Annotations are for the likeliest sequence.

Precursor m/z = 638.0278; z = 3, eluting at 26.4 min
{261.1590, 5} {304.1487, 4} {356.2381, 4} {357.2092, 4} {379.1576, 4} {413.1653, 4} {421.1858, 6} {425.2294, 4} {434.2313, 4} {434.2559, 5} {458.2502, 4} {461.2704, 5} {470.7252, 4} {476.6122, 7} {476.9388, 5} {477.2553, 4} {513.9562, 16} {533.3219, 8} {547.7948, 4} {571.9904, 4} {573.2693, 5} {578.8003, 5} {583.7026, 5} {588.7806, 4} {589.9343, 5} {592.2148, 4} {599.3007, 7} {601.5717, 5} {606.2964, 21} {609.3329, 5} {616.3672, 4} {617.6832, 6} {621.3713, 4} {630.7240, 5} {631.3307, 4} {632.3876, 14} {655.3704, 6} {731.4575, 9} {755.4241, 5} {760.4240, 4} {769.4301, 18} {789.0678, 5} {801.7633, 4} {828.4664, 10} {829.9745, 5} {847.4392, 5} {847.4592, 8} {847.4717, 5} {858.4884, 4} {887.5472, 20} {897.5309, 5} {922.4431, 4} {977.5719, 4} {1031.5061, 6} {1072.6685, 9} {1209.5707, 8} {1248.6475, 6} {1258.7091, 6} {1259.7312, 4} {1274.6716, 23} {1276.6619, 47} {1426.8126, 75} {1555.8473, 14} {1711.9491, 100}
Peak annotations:
434.2559  y3 +MKR
533.3219  y4 +V
632.3876  y5 +V
731.4575  y6 +V
887.5472  y8 +GV
1072.6685  y10 +GK
1258.7091  y12 +AD
1426.8126  y14 +PA
1555.8473  y15 +E
1711.9491  y17 +GV
357.2092  b4
769.4301  y15-H2O^2
847.4717  y17-H2O^2
Sequence: TVGVEPAADGKGVVVVMKR [99%]
Modified residues: none
Formula: C83H146N24O25S
Theoretical neutral mass: 1911.0612 Da
Precursor error: +0.2 ppm
Intensity explained: 46%
Protein's organism: Sus scrofa
Residues the ladder does not order: T1-V2, G3-V4, P6-A7, A8-D9, G10-K11, G12-V13, M17-R19

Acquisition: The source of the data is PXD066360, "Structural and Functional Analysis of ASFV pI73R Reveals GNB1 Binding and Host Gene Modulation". The sample was obtained from Sus scrofa domesticus. Protease: trypsin. Note that the instrument was timsTOF Pro.